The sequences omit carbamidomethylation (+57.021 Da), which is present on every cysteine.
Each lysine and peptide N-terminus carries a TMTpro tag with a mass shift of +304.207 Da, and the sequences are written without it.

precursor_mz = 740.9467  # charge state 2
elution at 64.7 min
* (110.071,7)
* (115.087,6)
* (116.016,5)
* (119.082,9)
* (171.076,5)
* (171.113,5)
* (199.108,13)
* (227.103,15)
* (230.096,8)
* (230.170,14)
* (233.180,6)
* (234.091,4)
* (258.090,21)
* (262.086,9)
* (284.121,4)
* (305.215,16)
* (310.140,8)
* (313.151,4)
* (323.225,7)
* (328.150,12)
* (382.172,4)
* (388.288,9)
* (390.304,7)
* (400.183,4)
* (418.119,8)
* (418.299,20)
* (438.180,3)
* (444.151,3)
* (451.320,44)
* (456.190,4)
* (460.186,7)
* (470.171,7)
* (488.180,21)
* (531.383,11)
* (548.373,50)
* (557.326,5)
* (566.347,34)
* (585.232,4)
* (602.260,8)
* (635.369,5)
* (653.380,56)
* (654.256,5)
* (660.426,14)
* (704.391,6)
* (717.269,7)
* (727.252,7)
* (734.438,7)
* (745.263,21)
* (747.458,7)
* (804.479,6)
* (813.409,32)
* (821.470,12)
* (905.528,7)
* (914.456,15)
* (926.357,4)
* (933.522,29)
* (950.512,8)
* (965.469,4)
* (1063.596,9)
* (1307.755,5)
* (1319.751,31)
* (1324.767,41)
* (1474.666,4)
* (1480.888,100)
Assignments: 451.320 (y1) | 548.373 (y2) | 734.438 (y4) | 821.470 (y5) | 950.512 (y6) | 1063.596 (y7) | 418.299 (b1) | 531.383 (b2) | 660.426 (b3) | 747.458 (b4) | 804.479 (b5) | 933.522 (b6) | 390.304 (a1) | 905.528 (a6) | 1480.888 (precursor) | 305.215 (intact tag)
Likeliest peptide: LLESGEPK, probability 99%
Mods: only the fixed ones
Chemical formula: C54[13C]14H115N11[15N]4O20
Calculated monoisotopic mass: 1479.8794 Da
Error: -0.4 ppm
Share of listed intensity explained: 40%
Bond coverage: 7 of 7
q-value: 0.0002
Protein match: EFR3 homolog A (Efr3a, A0ABK0LXL3)
Residues: 134-141
Stretches of unproven order: none

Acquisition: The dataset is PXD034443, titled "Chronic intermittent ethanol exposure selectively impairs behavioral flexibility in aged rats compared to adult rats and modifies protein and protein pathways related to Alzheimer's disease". Derived from Rattus norvegicus. Conditions of this sample: material: hippocampus; time: young adult (8 weeks old at start); tmt mix: ethanol gavage and water gavage rats; fraction: 3. Proteolytic enzyme: trypsin. Which instrument? Q Exactive HF.